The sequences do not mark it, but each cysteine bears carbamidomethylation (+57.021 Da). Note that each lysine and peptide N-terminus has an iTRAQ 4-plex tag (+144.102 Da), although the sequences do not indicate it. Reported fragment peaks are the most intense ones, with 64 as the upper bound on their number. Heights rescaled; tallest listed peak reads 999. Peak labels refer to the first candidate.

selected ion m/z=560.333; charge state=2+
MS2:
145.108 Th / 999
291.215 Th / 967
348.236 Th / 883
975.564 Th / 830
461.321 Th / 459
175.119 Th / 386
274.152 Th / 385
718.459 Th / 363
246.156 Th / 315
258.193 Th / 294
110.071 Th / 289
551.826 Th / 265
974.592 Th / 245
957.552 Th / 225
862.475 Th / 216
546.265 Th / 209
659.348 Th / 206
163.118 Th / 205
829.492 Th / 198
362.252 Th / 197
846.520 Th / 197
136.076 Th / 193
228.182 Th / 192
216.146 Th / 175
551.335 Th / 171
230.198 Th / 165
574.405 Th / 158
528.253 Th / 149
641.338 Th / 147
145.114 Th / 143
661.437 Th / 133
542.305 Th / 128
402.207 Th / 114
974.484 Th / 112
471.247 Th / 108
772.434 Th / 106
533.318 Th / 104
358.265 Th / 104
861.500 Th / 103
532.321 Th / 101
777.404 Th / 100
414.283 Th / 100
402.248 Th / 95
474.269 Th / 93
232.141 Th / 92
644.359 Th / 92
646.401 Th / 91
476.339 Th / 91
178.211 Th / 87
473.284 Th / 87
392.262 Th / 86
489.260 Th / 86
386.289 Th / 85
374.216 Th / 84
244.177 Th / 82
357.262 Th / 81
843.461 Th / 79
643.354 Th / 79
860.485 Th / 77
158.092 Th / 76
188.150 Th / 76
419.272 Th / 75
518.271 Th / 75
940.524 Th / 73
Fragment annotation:
mz,ion
291.215,y1 +K
348.236,y2 +G
461.321,y3 +L
574.405,y4 +L
661.437,y5 +S
718.459,y6 +G
846.520,y7 +Q
274.152,b1 +E
402.207,b2 +Q
546.265,b4 +GS
659.348,b5 +L
772.434,b6 +L
829.492,y7-NH3
528.253,b4-H2O
641.338,b5-H2O
246.156,a1
374.216,a2
518.271,a4
551.335,parent-H2O++
551.826,parent-NH3++
145.108,cleaved tag
Best candidate: EQGSLLGK
Confidence in the match: 0.99
PTMs: only the fixed ones
Molecular formula: C43[13C]6H86N12[15N]2O15
Species: Mus musculus

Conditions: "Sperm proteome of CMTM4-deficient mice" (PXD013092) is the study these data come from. Species of origin: Mus musculus. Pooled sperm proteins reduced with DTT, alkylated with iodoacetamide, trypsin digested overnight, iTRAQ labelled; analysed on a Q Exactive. Recorded for this sample: material: sperm; itraq mix: Cmtm4 knockout and wild type. The sample was digested using trypsin. Mass spectrometer used: Q Exactive.